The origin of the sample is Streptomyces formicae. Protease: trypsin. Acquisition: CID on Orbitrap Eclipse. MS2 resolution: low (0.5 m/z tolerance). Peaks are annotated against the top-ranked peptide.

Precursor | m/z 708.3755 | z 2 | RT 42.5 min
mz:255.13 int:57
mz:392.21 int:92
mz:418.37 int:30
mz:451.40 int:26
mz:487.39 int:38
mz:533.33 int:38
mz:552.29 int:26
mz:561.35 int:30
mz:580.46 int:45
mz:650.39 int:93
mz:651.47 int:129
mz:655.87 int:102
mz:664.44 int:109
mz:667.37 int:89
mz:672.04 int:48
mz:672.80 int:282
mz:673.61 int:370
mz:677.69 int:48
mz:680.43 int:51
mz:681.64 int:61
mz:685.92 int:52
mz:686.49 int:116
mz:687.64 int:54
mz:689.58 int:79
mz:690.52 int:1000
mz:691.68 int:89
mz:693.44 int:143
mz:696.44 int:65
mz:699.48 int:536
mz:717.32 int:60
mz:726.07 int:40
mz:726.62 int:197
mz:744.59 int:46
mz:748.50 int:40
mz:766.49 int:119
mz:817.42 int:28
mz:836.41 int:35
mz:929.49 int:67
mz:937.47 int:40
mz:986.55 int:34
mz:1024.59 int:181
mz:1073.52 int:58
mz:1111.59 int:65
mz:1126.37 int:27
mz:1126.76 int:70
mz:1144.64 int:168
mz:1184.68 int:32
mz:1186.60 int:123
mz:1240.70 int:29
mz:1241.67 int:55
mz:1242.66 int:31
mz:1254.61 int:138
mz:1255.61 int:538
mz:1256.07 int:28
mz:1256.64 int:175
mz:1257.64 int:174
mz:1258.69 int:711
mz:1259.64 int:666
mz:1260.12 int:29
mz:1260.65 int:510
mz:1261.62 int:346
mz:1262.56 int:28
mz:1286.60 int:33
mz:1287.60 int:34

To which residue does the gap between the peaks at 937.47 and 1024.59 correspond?
The two peaks differ by 87.12; this matches serine (S), residue mass 87.03.

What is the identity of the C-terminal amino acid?
Arginine, symbol R.

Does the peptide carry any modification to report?
Yes, record a TMTpro tag on the N-terminus.

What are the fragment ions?
* 487.39 = y5
* 650.39 = y6 +Y
* 836.41 = y8 +SV
* 937.47 = y9 +T
* 1024.59 = y10 +S
* 392.21 = b1 +[+304.2071]-S
* 580.46 = b3 +ST
* 667.37 = b4 +S
* 766.49 = b5 +V
* 929.49 = b6 +Y
* 986.55 = b7 +G
* 1073.52 = b8 +S
* 1144.64 = b9 +A
* 1241.67 = b10 +P
* 255.13 = y2-NH3
* 748.50 = b5-H2O
* 1126.76 = b9-H2O
* 451.40 = a2
* 552.29 = a3
* 699.48 = precursor-H2O 2+
* 1242.66 = b10 M+1

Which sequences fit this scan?
[+304.2071]-SSTSVYGSAPR
P(correct): 99%

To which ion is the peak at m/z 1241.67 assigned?
m/z 1241.67 represents b10, namely the first 10 residues (SSTSVYGSAP), charge 1+.

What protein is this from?
NAD-dependent epimerase/dehydratase family protein (J4032_02930, A0ABY3WJ81), residues 116 to 126 (other genes whose proteins hold it: 1).